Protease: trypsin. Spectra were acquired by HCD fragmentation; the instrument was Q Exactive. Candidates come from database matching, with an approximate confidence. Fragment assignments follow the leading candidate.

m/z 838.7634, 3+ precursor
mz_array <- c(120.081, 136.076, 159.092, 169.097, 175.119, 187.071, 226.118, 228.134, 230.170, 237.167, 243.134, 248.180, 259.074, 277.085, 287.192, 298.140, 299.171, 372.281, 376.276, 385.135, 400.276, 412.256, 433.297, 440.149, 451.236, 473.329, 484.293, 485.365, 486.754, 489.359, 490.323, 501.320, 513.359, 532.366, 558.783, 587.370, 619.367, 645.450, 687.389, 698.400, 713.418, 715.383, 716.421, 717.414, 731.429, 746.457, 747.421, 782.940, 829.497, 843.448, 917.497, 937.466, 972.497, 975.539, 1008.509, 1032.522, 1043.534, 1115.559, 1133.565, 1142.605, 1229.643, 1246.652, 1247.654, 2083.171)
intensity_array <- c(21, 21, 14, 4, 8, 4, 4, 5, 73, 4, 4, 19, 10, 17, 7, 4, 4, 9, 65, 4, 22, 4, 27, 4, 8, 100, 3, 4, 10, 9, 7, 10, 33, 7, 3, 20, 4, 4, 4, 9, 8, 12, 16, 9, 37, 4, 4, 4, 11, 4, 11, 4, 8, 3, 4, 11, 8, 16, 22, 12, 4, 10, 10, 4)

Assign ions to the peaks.
376.276	y1
473.329	y2
237.167	y2^2+
587.370	y3
829.497	y5
287.192	b1
400.276	b2
513.359	b3
731.429	b4
917.497	b6
1032.522	b7
1133.565	b8
1246.652	b9
698.400	y4-18
975.539	y6-17
713.418	b4-18
1115.559	b8-18
372.281	a2
485.365	a3
187.071	internal GE
243.134	internal LE
259.074	internal M[Oxidation]E-18
277.085	internal M[Oxidation]E
440.149	internal M[Oxidation]EY
136.076	immonium Y
159.092	immonium W
230.170	whole tag
1247.654	b9 isotope

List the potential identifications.
1. [TMT6plex]-GIIW[Dioxidation]GEDTLM[Oxidation]EYLENPK[TMT6plex] (90%)